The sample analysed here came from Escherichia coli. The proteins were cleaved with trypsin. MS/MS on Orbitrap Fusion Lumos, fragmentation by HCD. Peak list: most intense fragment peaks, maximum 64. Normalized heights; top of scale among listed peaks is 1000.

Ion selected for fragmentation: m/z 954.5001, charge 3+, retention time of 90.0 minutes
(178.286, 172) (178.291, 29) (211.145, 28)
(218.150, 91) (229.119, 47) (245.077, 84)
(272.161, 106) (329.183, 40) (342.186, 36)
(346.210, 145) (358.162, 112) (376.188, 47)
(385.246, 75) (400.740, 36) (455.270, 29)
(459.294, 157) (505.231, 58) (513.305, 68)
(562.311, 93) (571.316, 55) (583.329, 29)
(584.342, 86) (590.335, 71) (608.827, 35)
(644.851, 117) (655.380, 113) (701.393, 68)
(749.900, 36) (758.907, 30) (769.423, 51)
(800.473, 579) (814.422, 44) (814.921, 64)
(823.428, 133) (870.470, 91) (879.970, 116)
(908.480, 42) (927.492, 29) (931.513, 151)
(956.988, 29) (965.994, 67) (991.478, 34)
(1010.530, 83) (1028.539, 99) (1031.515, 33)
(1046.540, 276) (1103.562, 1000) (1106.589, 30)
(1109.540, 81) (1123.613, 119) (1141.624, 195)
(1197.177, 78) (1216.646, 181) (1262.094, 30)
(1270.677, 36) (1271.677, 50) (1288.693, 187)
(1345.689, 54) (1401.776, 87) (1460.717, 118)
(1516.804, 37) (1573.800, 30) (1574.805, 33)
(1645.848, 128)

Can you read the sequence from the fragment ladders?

Neutral precursor mass: 2860.478 Da, from m/z 954.5001 at charge 3+.

The y series is read from the C-terminus and starts from water plus a proton (19.018):
y2 218.150: +199.132 = possibly A + K (order not shown)
y3 346.210: +128.060 = Q
y4 459.294: +113.084 = L/I
y5 590.335: +131.041 = M
y7 800.473: +210.138 = possibly L/I + P (order not shown)
y8 931.513: +131.040 = M
y9 1046.540: +115.027 = D
y10 1103.562: +57.022 = G
y11 1216.646: +113.084 = L/I
y12 1345.689: +129.043 = E
y13 1460.717: +115.028 = D
y14 1573.800: +113.083 = L/I
Intact peptide (MH+) less the final y ion: 1287.69 = an unassigned stretch

b series, read from the N-terminus, beginning at a proton (1.007):
b(n) 272.161: +271.154 = an unassigned stretch
b(n) 385.246: +113.085 = L/I
b(n) 513.305: +128.059 = Q
b(n) 584.342: +71.037 = A
b(n) 655.380: +71.038 = A
b(n) 769.423: +114.043 = N
b(n) 870.470: +101.047 = T
b(n) 927.492: +57.022 = G
b(n) 1028.539: +101.047 = T
b(n) 1141.624: +113.085 = L/I
b(n) 1288.693: +147.069 = F
b(n) 1401.776: +113.083 = L/I
b(n) 1516.804: +115.028 = D
b(n) 1645.848: +129.044 = E

The steps fix [271.154]LQAANTGTLFLDELGDM[210.138]MLQ[199.132], where a mass stands for residues that they leave open. Read L as L or I.

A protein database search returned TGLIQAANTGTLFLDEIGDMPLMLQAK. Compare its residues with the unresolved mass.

271.154 = TGL (calculated 271.153)
210.138 = PL (calculated 210.137)
199.132 = AK (calculated 199.132)
Peptide mass: 2860.471 Da (calculated).

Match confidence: 0.99
Fragment assignments:
m/z 211.145: int(PL)
m/z 218.150: y2
m/z 229.119: int(LD)
m/z 245.077: int(DE)
m/z 272.161: b3
m/z 329.183: y3-NH3
m/z 342.186: int(MPL)
m/z 346.210: y3
m/z 358.162: int(LDE)
m/z 376.188: int(FLD)
m/z 385.246: b4
m/z 400.740: y7 2+
m/z 455.270: int(PLML)
m/z 459.294: y4
m/z 505.231: int(FLDE)
m/z 513.305: b5
m/z 583.329: int(PLMLQ)
m/z 584.342: b6
m/z 590.335: y5
m/z 608.827: y11 2+
m/z 655.380: b7
m/z 769.423: b8
m/z 800.473: y7
m/z 870.470: b9
m/z 908.480: y16-H2O 2+
m/z 927.492: b10
m/z 931.513: y8
m/z 1010.530: b11-H2O
m/z 1028.539: b11
m/z 1046.540: y9
m/z 1103.562: y10
m/z 1123.613: b12-H2O
m/z 1141.624: b12
m/z 1216.646: y11
m/z 1270.677: b13-H2O
m/z 1271.677: b13-NH3
m/z 1288.693: b13
m/z 1345.689: y12
m/z 1401.776: b14
m/z 1460.717: y13
m/z 1516.804: b15
m/z 1573.800: y14
m/z 1574.805: y14 iso1
m/z 1645.848: b16